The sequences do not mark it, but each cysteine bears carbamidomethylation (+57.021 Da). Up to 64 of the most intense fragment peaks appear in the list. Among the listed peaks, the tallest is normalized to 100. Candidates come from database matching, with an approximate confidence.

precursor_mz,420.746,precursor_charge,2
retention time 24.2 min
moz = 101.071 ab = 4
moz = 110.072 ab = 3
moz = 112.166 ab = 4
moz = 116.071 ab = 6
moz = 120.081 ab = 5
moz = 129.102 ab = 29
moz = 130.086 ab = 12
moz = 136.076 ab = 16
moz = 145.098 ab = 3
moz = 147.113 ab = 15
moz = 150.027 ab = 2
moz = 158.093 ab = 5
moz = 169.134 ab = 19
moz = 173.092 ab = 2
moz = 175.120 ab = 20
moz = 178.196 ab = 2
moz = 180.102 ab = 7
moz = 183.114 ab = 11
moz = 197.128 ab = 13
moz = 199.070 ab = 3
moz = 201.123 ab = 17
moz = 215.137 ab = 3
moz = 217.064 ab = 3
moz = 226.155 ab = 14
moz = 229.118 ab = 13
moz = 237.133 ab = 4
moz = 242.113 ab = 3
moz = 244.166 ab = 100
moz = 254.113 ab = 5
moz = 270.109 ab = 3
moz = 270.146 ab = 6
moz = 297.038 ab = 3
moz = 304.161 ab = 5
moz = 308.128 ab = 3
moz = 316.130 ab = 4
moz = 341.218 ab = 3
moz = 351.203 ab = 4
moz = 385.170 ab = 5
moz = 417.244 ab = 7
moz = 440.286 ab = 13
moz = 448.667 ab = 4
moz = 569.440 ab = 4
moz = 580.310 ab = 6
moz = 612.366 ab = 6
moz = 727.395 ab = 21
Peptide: IDTAPVPK (99%)
Intensity explained: 65%
Cleavages seen: 5 of 7
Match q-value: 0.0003
Ion assignments:
  129.102 y1-H2O
  130.086 y1-NH3
  145.098 TA-CO internal
  147.113 y1
  169.134 PV-CO internal
  173.092 TA internal
  197.128 PV internal
  201.123 a2
  226.155 y2-H2O
  229.118 b2
  244.166 y2
  270.146 TAP internal
  385.170 DTAP internal
  440.286 y4
  612.366 y6
  727.395 y7

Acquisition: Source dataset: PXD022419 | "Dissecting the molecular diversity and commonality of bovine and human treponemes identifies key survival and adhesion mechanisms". The digesting enzyme was trypsin. MS instrument: Q Exactive.